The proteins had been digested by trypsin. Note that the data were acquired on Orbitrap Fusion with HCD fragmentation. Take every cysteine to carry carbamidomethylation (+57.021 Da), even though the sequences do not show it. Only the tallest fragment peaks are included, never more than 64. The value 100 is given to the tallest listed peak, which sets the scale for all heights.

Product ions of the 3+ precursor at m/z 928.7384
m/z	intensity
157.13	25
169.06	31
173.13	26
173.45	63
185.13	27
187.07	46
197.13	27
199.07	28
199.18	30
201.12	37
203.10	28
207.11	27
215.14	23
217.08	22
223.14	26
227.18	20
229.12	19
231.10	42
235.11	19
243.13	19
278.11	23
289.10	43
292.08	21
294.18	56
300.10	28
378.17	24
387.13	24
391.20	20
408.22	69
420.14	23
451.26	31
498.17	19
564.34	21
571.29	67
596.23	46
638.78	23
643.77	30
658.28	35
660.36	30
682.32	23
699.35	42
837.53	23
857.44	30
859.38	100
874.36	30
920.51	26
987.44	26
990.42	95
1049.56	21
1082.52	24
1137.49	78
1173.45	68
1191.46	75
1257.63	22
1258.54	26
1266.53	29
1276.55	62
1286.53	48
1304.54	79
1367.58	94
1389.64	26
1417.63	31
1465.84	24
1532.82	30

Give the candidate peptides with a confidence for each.
EGMSEEERENLITEFMCQYNFK - very high, 99%

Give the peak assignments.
{"169.06": "b2-H2O", "187.07": "b2", "197.13": "int. IT-H2O", "199.07": "int. SE-H2O", "199.18": "int. LI-CO", "203.10": "int. TE-CO", "215.14": "int. IT", "217.08": "int. SE", "227.18": "int. LI", "231.10": "int. TE", "278.11": "int. YN", "289.10": "int. CQ", "292.08": "int. MC", "294.18": "y2", "300.10": "b3-H2O", "378.17": "int. TEF", "387.13": "b4-H2O", "391.20": "y3-NH3", "408.22": "y3", "420.14": "int. MCQ", "571.29": "y4", "596.23": "b10^2", "643.77": "b11-H2O^2", "682.32": "y5-NH3", "699.35": "y5", "859.38": "y6", "990.42": "y7", "1137.49": "y8", "1173.45": "b10-H2O", "1191.46": "b10", "1266.53": "y9", "1276.55": "a11", "1286.53": "b11-H2O", "1304.54": "b11", "1367.58": "y10", "1389.64": "a12", "1417.63": "b12"}

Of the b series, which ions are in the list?
b2, b10, b11 and b12.

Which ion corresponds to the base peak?
The peak at m/z 859.38 comes from y6, that is, the last 6 residues (CQYNFK), charge 1+.

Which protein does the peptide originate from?
Tetratricopeptide repeat protein (HMPREF0397_0379, D5RAZ4), residues 22 to 43.